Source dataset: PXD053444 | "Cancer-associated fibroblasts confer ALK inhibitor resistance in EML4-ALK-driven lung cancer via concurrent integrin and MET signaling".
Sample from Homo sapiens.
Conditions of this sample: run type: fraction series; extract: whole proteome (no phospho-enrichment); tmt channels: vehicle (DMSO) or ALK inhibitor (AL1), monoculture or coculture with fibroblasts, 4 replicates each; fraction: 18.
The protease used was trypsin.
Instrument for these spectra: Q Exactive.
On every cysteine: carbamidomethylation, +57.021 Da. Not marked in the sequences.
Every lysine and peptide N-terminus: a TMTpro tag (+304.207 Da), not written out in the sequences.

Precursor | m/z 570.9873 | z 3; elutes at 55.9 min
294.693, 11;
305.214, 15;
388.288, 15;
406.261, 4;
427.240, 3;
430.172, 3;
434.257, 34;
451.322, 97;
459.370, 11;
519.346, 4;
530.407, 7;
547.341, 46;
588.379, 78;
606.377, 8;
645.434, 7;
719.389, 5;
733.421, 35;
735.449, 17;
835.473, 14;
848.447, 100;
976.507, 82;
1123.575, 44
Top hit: ELWDQFHK
Certainty: 0.99
Other contenders: nothing close
PTMs: only the fixed ones; Molecular formula: C68[13C]14H121N15[15N]4O20; Matched intensity: 89%; Bonds covered: 7 of 7; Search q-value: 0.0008
Fragment assignments:
294.693 y2^2
305.214 cleaved tag
406.261 a1
430.172 internal-WDQ
434.257 b1
451.322 y1
519.346 a2
547.341 b2
588.379 y2
733.421 b3
735.449 y3
848.447 b4
976.507 b5
1123.575 b6